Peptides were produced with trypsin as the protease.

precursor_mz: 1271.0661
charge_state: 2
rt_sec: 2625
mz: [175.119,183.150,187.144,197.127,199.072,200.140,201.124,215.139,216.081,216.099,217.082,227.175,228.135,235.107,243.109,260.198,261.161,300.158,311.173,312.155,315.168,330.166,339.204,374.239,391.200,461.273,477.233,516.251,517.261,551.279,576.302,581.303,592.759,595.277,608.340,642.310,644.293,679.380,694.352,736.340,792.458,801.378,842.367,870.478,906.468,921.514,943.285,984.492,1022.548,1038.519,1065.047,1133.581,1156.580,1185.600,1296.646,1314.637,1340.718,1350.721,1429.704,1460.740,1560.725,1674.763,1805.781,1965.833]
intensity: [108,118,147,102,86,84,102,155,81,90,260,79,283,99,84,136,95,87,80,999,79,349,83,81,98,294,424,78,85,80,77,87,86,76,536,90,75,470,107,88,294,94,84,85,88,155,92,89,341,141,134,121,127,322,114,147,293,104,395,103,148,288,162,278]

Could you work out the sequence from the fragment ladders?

Neutral precursor mass: 2540.118 Da, from m/z 1271.0661 at charge 2+.

Reading the y ions from the C-terminus, with water plus a proton (19.018) as the start:
y2 260.198: +241.180 = a gap, perhaps K + L/I
y3 374.239: +114.041 = N
y4 461.273: +87.034 = S
y5 608.340: +147.067 = F
y6 679.380: +71.040 = A
y7 792.458: +113.078 = L/I
y8 921.514: +129.056 = E
y9 1022.548: +101.034 = T
y10 1185.600: +163.052 = Y
y11 1314.637: +129.037 = E
y? 1674.763: +360.126 = unidentified residues
y? 1965.833: +291.070 = a gap, perhaps C(+57.02) + M
Mass difference, last y ion to MH+: 575.29 = unidentified residues

For the b series, read from the N-terminus and start from a proton (1.007):
b2 217.082: +216.075 = a gap, perhaps D + T, or E + S
b3 330.166: +113.084 = L/I
b4 477.233: +147.067 = F
b5 576.302: +99.069 = V
b6 736.340: +160.038 = C(+57.02)

The complement of y 1674.763 lies 131.03 from b 736.340: M

These singly charged ions give only part of the sequence: [216.075]LFVC(+57.02)M[360.126]EYTELAFSN[241.180]. Any L could be I.

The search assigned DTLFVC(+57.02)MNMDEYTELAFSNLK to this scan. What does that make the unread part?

216.075 Da is DT, whose residues add up to 216.075.
360.126 Da is NMD, whose residues add up to 360.110.
241.180 Da is LK, whose residues add up to 241.179.
The whole peptide comes to 2540.127 Da, against 2540.118 measured.

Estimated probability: 99%
Explained peaks:
ion	m/z
internal TL-CO	187.144
internal TL-H2O	197.127
b2-H2O	199.072
internal NL-CO	200.140
internal TL	215.139
b2	217.082
internal NL	228.135
internal FS	235.107
y2	260.198
internal LF	261.161
b3-H2O	312.155
internal SNL	315.168
b3	330.166
y3	374.239
y4	461.273
b4	477.233
b5	576.302
y5	608.340
y6	679.380
b6	736.340
y7	792.458
y8	921.514
y9	1022.548
y10	1185.600
y11-H2O	1296.646
y11	1314.637
y12	1429.704
y13	1560.725
y14	1674.763
y15	1805.781
y16	1965.833